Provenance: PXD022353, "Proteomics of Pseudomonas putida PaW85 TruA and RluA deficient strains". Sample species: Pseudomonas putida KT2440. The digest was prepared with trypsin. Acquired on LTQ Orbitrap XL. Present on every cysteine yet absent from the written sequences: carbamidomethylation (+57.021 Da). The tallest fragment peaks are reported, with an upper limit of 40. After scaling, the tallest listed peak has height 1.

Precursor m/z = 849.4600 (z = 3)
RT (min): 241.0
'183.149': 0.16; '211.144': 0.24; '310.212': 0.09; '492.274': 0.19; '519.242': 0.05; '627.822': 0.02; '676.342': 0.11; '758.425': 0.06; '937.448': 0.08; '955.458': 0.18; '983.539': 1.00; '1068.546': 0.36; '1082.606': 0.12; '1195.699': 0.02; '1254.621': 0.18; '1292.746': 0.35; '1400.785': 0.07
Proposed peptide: IQQHDFSVIWPIVPQWNVIAR
Match probability: 90%
Other candidates: none found
Calculated monoisotopic mass: 2545.3594 Da | Error: -0.5 ppm | Matched intensity: 97% | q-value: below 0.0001 | Species: Pseudomonas putida | Order taken from the database: I1-V8, P14-Q15, W16-R21
Fragment matches: 183.149: PI-CO internal, 211.144: PI internal, 310.212: PIV internal, 492.274: y8(2+), 627.822: b10(2+), 676.342: b11(2+), 758.425: y6, 937.448: b8-H2O, 955.458: b8, 983.539: y8, 1068.546: b9, 1082.606: y9, 1195.699: y10, 1254.621: b10, 1292.746: y11